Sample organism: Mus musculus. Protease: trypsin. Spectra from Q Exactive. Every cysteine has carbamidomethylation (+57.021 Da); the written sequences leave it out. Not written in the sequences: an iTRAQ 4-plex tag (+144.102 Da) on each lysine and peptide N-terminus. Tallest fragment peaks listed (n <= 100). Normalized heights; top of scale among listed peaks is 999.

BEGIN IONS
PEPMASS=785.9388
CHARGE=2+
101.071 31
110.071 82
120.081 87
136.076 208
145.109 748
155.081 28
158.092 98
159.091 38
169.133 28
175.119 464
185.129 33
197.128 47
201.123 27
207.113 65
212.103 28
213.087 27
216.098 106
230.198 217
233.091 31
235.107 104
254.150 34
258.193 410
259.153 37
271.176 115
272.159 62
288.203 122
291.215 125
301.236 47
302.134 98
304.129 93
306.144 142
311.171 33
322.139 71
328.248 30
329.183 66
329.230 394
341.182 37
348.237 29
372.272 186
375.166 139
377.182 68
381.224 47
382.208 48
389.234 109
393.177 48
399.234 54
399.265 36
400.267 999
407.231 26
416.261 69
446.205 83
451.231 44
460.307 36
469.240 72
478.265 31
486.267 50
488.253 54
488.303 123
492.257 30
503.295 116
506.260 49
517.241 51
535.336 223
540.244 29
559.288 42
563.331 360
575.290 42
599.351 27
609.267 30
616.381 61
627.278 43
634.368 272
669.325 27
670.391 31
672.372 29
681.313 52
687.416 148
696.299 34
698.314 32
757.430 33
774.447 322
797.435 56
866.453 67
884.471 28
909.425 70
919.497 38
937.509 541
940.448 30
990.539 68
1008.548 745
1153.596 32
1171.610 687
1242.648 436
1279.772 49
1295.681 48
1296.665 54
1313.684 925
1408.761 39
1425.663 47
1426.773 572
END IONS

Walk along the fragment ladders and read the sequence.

The neutral mass of the precursor (m/z 785.9388, 2+) is 1569.863 Da.

The y series is read from the C-terminus and starts from water plus a proton (19.018):
y1 175.119: +156.101 = R
y2 288.203: +113.084 = L/I
y3 416.261: +128.058 = Q
y4 503.295: +87.034 = S
y5 616.381: +113.086 = L/I
y6 687.416: +71.035 = A
y7 774.447: +87.031 = S
y8 937.509: +163.062 = Y
y9 1008.548: +71.039 = A
y10 1171.610: +163.062 = Y
y11 1242.648: +71.038 = A
y12 1313.684: +71.036 = A
Last y ion to whole peptide (MH+): 257.19 = L/I with the terminal +144.10

Stepping through the b ions from the N-terminus, beginning from a proton (1.007):
b1 258.193: +257.186 = L/I with the terminal +144.10
b2 329.230: +71.037 = A
b3 400.267: +71.037 = A
b4 563.331: +163.064 = Y
b5 634.368: +71.037 = A
b6 797.435: +163.067 = Y
b7 884.471: +87.036 = S

The match is the peptide IAAYAYSALSQIR. Its calculated mass is 1569.864 Da. These steps cannot tell L from I.

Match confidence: very strong
Explained peaks: {"Q immonium": 101.071, "Y immonium": 136.076, "tag ion": 145.109, "y1-NH3": 158.092, "y1": 175.119, "int. AL": 185.129, "int. LS": 201.123, "int. AY-CO": 207.113, "int. SQ": 216.098, "a1": 230.198, "int. AY": 235.107, "int. SAL-H2O": 254.150, "b1": 258.193, "y2-NH3": 271.176, "int. SAL": 272.159, "y2": 288.203, "a2": 301.236, "int. AYS-H2O": 304.129, "int. AAY": 306.144, "int. LSQ-H2O": 311.171, "int. AYS": 322.139, "int. LSQ": 329.183, "b2": 329.230, "a3": 372.272, "int. AAYA": 377.182, "int. AYSA": 393.177, "y3-NH3": 399.234, "b3": 400.267, "y3": 416.261, "y4-NH3": 486.267, "y4": 503.295, "a4": 535.336, "b4": 563.331, "y5-NH3": 599.351, "y5": 616.381, "b5": 634.368, "y6-NH3": 670.391, "y6": 687.416, "y7": 774.447, "b6": 797.435, "b7-H2O": 866.453, "b7": 884.471, "y8-H2O": 919.497, "y8": 937.509, "y9-H2O": 990.539, "y9": 1008.548, "y10-H2O": 1153.596, "y10": 1171.610, "y11": 1242.648, "y12-H2O": 1295.681, "y12-NH3": 1296.665, "y12": 1313.684}